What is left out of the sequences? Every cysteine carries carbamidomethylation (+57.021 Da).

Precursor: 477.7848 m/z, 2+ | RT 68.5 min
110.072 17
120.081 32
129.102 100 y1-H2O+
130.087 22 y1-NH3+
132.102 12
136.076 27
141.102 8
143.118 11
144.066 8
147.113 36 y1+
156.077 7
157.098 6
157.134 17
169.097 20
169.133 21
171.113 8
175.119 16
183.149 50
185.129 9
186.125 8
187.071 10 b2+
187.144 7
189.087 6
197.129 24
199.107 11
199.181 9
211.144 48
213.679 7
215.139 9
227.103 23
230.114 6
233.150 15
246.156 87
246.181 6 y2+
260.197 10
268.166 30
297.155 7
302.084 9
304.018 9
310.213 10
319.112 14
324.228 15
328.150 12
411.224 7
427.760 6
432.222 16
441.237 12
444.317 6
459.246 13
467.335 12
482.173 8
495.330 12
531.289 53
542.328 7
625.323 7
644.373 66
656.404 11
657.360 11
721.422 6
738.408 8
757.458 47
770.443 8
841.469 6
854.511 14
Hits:
* ADIPAQLVK (fairly confident, 90%)
PTMs: none
Chemical formula: C43H75N11O13
Calculated monoisotopic mass: 953.5546 Da
Matched intensity: 15%
Cleavages seen: 3 of 8
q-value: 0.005
Source protein: Elongation factor Ts (tsf, A0AAI8QG51)
Protein positions: 2-10
Measured neutral mass: 953.555 Da

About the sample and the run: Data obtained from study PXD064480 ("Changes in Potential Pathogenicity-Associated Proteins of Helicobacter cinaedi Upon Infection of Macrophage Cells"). The sample is from Helicobacter cinaedi CCUG 18818 = ATCC BAA-847. Conditions of this sample: strain: ATCC BAA-847. The proteins had been digested by trypsin. Acquisition was done on Q Exactive HF.